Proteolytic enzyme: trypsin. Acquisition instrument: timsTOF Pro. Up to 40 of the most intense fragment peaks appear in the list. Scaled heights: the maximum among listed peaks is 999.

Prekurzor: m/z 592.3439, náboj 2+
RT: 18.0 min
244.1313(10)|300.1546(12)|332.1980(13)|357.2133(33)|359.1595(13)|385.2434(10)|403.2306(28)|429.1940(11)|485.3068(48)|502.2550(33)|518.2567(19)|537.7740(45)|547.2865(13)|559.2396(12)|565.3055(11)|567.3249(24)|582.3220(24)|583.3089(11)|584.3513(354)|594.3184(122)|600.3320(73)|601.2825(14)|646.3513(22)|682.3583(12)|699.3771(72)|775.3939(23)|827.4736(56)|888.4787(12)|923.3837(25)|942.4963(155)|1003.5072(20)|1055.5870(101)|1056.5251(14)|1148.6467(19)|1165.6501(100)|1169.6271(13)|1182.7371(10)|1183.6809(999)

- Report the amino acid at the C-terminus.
  R, that is, arginine.

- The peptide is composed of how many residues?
  Peptide length = 10 residues.

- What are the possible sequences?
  {"KLDKDPLAQR": "near certain, 99%"}

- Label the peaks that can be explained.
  {"584.3513": "y5", "699.3771": "y6", "827.4736": "y7", "942.4963": "y8", "1055.5870": "y9", "357.2133": "b3", "485.3068": "b4", "600.3320": "b5", "567.3249": "y5-NH3", "682.3583": "y6-NH3", "582.3220": "b5-H2O", "583.3089": "b5-NH3", "1183.6809": "prec"}

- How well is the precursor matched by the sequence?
  The error is +1.0 ppm relative to the theoretical m/z of 592.3433.

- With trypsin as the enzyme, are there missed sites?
  Cleavage was missed after K1 and K4, for a total of 2.

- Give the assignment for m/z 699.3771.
  The ion y6 accounts for m/z 699.3771: the last 6 residues (DPLAQR), charge 1+.

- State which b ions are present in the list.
  b3, b4 and b5.